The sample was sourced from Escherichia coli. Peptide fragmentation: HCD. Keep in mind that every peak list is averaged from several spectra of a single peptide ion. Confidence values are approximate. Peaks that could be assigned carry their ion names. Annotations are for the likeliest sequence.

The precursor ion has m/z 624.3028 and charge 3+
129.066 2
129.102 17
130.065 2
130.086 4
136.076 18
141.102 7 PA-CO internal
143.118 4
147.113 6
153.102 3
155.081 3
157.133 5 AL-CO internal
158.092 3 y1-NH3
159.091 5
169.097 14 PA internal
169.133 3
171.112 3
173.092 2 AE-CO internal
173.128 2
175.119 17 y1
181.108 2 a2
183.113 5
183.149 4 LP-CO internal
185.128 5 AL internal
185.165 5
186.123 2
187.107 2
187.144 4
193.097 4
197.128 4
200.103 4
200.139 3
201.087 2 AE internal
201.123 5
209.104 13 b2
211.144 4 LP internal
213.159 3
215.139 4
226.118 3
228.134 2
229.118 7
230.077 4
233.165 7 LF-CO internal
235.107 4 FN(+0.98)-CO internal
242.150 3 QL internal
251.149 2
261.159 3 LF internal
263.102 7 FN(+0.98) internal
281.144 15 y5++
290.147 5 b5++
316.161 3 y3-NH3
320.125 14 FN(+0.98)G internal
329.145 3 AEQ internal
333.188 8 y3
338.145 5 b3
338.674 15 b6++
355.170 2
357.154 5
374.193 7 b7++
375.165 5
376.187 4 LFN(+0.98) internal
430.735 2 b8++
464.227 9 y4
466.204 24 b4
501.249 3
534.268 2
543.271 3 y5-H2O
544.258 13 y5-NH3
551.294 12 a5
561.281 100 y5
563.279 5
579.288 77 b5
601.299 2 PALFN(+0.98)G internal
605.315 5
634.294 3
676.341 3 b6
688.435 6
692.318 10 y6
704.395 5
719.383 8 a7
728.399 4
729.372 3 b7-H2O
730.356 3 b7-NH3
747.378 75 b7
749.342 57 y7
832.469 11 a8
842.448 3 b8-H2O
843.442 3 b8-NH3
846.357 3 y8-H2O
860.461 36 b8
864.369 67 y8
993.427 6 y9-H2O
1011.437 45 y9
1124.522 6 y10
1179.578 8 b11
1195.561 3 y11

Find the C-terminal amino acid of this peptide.
Arginine (R).

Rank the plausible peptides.
HAEQLPALFN(+0.98)GMPMGTR
Certainty: 99%
Alternative assignments: none

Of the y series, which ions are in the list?
y1, y3, y4, y5, y6, y7, y8, y9, y10 and y11.

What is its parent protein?
Acetylglutamate kinase (argB, P0A6C8), residues 239 to 255.